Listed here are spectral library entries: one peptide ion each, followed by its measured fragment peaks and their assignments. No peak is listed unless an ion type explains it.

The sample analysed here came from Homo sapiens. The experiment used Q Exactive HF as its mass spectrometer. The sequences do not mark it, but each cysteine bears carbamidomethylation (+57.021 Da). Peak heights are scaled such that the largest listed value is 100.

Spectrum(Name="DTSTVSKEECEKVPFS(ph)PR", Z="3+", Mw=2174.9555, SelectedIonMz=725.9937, mzs=[102.055, 112.087, 120.081, 175.119, 189.087, 199.071, 216.134, 217.082, 240.134, 258.144, 272.172, 286.104, 387.151, 486.219, 585.314, 683.289, 684.383, 685.396, 693.334, 738.335, 744.365, 747.342, 787.886, 837.414, 887.940, 931.452, 1101.551], intensities=[15, 7, 7, 18, 31, 14, 8, 20, 24, 8, 79, 15, 21, 8, 100, 32, 17, 13, 10, 6, 7, 13, 25, 13, 13, 8, 6], ion=["E immonium", "R-NH3 immonium", "F immonium", "y1+", "a2+", "b2-H2O+", "int SK", "b2+", "int KE-H2O", "int KE", "y2+", "b3-H2O+", "b4-H2O+", "b5-H2O+", "y5-H3PO4+", "y5+", "y6-H3PO4+", "y6-H3PO4+ iso1", "precursor-H3PO4+++", "b13-H2O++", "y12-H3PO4++", "b13++", "y13-H3PO4++", "y14-H3PO4++", "y15-H3PO4++", "y16-H3PO4++", "y9-H3PO4+"])
Est. probability: 99%

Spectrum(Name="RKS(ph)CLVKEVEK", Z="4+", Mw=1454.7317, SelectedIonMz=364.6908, mzs=[102.056, 112.087, 129.103, 130.086, 147.113, 258.145, 268.178, 276.155, 285.204, 375.224, 486.255, 504.267, 514.254, 726.413], intensities=[15, 9, 100, 23, 23, 25, 8, 14, 21, 9, 11, 11, 9, 9], ion=["E immonium", "R-NH3 immonium", "y1-H2O+", "y1-NH3+", "y1+", "y2-H2O+", "b2-NH3+", "y2+", "b2+", "y3+", "y4-H2O+", "y4+", "b4-H3PO4+", "b6-H3PO4+"])
Est. probability: 99%